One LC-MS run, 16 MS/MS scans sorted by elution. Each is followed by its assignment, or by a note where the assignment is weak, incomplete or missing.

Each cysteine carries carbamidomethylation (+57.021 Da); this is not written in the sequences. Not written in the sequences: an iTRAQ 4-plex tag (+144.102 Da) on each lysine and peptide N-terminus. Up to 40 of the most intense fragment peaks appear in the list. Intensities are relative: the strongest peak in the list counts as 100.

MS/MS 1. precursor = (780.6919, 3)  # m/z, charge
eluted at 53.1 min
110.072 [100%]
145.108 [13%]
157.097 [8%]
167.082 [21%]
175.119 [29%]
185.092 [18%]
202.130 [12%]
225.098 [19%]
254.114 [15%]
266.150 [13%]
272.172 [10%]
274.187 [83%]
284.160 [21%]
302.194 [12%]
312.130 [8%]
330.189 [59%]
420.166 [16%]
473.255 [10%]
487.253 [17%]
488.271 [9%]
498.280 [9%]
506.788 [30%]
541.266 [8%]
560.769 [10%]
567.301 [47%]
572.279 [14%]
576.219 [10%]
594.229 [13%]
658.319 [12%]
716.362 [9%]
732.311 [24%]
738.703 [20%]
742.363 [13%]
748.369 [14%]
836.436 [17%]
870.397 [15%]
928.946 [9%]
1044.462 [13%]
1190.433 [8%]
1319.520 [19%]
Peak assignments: 488.271 (y5); 202.130 (b1 +G); 330.189 (b2 +Q); 498.280 (b4 +PA); 567.301 (b5-98); 836.436 (b8-98); 487.253 (b9-98^2); 560.769 (b10-98^2); 302.194 (a2); 266.150 (internal PSV-18); 284.160 (internal PSV); 312.130 (internal SHS); 110.072 (immonium H); 145.108 (whole tag)
ID: GQPAS(+79.97)PTAHM(+15.99)VSHSHSPSVVS
Chance of being right: 85%

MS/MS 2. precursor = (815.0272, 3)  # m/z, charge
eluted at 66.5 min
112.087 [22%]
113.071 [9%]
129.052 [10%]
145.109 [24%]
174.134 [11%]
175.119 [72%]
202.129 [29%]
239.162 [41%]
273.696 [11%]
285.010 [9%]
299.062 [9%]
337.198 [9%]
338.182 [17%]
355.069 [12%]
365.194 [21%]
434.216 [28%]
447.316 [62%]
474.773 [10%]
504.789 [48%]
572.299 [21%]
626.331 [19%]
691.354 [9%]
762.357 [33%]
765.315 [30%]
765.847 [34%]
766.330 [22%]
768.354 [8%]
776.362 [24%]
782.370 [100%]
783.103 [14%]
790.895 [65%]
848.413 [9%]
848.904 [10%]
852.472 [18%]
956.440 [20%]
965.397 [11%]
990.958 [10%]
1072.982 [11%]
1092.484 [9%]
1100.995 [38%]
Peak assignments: none
ID: unassigned

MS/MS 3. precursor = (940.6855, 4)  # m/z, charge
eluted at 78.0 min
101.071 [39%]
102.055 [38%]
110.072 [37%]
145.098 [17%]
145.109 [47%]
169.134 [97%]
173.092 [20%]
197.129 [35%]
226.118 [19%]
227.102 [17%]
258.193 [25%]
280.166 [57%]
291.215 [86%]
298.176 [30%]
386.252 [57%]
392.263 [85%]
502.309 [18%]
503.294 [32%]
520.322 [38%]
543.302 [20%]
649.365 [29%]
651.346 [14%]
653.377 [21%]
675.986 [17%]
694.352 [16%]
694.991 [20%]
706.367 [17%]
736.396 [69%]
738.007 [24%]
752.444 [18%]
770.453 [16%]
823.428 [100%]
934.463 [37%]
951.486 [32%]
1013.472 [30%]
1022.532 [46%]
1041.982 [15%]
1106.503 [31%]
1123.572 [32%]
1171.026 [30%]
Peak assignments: none
ID: unidentified

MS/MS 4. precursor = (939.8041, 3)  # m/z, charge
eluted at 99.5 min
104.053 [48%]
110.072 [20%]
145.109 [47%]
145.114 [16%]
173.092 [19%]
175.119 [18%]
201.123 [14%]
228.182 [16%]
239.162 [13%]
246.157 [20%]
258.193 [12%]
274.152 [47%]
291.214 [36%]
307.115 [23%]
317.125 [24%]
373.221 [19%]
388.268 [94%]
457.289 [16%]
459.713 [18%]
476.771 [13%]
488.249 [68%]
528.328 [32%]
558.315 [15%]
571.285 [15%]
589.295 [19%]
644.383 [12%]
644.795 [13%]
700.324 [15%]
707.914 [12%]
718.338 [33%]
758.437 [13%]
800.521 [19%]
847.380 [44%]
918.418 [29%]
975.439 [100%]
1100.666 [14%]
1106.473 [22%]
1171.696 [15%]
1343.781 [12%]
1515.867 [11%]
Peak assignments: none
ID: none found

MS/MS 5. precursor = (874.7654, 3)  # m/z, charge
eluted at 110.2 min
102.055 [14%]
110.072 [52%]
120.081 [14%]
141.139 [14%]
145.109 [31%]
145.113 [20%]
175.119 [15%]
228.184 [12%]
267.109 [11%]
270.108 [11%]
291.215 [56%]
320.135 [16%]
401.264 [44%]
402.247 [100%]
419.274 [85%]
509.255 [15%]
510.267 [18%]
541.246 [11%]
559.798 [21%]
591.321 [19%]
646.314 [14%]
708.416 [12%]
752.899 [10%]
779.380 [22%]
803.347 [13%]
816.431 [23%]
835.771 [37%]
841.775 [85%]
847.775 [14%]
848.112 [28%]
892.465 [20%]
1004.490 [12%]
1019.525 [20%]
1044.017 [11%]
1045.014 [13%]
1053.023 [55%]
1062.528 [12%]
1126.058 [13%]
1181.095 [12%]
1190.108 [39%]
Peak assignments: 291.215 (y1 +K); 419.274 (y2 +Q); 591.321 (y4 +GD); 779.380 (y6 +GM); 892.465 (y7 +L); 752.899 (y12^2); 646.314 (y16^3); 401.264 (y2-18); 402.247 (y2-17); 1019.525 (b7-98); 510.267 (b7-98^2); 559.798 (b8-98^2); 816.431 (b12-98^2); 1053.023 (b17-98^2); 841.775 (p-98^3); 102.055 (immonium E); 145.109 (whole tag)
ID: TKS(+79.97)SSEEVLERDLGMGDQK as its M+1 isotope
Chance of being right: 90%

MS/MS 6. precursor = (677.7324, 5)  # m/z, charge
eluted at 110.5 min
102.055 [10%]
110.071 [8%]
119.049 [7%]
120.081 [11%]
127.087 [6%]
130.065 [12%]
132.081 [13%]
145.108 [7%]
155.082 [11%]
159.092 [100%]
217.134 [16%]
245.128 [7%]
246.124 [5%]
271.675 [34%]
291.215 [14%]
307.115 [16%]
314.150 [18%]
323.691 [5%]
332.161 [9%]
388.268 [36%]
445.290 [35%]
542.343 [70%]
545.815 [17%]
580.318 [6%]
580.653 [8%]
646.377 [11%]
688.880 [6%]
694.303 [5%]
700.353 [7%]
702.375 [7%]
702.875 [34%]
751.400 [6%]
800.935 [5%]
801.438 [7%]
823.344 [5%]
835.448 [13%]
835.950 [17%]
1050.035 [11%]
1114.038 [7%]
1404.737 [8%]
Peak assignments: none
ID: no peptide assigned

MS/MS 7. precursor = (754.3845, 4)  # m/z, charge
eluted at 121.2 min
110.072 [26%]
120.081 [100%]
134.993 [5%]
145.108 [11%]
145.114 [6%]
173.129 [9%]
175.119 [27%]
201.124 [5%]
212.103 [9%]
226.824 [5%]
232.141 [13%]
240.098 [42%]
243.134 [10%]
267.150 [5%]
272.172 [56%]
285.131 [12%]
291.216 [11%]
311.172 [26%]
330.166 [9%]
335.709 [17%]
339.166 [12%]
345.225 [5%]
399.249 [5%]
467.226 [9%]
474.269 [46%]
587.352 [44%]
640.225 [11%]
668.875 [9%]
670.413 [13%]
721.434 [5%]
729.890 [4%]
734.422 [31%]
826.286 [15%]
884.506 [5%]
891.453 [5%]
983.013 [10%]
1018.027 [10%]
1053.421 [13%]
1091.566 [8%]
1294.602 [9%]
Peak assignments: none
ID: unidentified

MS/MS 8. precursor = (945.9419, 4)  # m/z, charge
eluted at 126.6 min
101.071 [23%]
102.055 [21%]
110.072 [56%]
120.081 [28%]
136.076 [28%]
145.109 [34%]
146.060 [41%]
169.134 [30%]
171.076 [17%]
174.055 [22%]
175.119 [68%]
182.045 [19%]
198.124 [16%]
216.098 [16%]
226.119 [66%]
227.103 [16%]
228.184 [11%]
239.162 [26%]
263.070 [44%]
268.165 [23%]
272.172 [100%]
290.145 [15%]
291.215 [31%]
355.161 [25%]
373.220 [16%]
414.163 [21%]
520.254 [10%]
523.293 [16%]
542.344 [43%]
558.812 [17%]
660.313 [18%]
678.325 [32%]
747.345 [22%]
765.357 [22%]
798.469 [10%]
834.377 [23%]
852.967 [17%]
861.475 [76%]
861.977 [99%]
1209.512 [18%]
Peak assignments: none
ID: none found

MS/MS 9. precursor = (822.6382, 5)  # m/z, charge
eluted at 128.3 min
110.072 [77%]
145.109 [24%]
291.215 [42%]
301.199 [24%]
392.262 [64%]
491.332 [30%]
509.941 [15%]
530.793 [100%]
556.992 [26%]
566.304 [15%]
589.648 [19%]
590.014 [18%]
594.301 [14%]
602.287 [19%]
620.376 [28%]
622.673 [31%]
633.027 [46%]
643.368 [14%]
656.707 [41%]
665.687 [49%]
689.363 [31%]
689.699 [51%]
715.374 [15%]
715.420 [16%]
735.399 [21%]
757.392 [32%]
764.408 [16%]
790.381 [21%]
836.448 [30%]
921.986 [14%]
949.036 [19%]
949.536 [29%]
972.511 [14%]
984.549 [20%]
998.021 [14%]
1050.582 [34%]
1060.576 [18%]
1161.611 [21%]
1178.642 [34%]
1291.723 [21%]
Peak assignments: none
ID: none found

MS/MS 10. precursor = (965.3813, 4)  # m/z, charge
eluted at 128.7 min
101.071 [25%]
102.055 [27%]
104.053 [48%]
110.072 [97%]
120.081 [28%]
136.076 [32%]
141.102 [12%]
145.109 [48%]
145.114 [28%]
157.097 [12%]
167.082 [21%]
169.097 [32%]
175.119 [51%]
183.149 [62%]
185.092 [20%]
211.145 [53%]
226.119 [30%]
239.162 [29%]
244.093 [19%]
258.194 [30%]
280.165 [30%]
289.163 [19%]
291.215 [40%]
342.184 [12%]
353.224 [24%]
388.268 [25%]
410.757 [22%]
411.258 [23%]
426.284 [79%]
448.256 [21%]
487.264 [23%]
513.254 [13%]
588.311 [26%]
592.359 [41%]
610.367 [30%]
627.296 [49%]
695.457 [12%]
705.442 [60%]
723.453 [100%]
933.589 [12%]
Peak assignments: none
ID: unassigned

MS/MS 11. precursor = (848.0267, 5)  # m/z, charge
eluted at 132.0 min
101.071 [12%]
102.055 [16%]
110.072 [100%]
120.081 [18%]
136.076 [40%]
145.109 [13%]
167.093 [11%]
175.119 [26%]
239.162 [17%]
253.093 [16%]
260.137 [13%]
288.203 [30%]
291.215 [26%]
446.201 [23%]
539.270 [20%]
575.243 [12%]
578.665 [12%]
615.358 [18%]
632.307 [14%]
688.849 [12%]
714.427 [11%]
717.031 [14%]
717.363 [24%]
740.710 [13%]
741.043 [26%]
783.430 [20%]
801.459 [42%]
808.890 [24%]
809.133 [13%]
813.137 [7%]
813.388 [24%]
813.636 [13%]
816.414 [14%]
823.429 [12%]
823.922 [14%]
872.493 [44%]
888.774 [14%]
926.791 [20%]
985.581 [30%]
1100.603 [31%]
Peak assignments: none
ID: no peptide assigned

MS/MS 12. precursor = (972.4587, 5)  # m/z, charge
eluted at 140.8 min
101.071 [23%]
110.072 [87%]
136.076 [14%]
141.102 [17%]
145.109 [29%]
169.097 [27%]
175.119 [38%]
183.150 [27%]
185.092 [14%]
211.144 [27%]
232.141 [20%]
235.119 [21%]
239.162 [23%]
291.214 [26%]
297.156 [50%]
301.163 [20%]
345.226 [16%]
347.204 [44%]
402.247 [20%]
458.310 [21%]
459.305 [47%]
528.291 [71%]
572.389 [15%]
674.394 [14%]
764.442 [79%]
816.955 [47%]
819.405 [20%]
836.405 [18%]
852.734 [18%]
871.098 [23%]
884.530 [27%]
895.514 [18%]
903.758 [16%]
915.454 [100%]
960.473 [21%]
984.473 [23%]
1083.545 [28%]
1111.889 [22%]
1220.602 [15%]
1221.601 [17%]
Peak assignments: none
ID: unidentified

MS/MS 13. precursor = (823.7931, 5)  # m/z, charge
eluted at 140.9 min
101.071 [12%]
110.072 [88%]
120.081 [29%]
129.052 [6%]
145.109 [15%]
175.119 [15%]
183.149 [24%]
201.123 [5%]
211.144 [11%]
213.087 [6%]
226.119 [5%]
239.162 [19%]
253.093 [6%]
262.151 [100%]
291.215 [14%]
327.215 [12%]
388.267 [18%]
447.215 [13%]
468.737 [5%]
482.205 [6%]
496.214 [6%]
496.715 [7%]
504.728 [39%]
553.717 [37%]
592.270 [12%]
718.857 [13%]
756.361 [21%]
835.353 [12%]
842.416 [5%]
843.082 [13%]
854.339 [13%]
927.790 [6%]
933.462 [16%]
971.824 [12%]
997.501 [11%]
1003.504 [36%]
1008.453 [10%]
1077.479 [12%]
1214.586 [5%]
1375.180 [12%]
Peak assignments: none
ID: no reliable match

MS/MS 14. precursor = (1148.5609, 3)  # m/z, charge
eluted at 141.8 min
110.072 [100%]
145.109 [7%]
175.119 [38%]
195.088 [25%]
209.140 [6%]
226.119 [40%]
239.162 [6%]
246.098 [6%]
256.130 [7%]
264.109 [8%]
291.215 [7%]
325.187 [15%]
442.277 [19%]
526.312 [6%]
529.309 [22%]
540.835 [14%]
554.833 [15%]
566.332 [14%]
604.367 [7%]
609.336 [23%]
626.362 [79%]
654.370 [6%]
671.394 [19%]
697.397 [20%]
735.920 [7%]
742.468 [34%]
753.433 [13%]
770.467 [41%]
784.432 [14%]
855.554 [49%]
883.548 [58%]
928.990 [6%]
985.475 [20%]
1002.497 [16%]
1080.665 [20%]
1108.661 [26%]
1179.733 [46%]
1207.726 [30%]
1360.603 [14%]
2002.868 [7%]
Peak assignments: none
ID: no reliable match

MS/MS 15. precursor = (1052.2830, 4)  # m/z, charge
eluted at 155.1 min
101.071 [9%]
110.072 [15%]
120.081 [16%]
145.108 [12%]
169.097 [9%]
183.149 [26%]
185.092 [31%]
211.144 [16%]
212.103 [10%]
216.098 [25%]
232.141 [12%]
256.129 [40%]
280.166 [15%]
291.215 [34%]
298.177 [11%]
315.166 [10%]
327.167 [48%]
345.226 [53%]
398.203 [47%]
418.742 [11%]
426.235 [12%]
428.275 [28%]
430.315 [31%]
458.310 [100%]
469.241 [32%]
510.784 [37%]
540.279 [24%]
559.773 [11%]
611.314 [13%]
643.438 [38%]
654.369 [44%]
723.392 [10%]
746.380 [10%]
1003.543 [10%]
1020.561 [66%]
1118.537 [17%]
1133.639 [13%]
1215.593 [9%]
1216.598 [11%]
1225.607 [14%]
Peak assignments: none
ID: unknown

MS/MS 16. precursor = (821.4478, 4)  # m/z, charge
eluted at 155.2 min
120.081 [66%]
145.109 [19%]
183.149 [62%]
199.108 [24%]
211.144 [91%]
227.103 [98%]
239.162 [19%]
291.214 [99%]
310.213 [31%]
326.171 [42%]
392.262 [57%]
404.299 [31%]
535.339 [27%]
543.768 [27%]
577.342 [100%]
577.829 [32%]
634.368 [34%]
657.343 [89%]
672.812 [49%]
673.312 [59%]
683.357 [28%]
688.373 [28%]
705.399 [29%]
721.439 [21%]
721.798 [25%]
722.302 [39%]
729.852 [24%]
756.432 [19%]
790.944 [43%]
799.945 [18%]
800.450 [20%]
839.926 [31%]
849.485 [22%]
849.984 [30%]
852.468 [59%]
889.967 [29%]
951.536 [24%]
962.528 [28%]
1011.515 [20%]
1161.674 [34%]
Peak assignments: none
ID: none found

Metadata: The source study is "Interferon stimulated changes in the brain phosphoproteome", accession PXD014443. The sample derives from Mus musculus. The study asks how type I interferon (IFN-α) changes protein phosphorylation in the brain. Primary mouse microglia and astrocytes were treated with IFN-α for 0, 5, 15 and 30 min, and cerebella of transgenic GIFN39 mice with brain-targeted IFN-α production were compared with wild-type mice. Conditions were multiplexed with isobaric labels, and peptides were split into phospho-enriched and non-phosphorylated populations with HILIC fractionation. Recorded for this sample: material: primary astrocytes; extract: singly phosphorylated peptides; fraction: 2. Proteins were proteolysed with trypsin. Instrument: Q Exactive.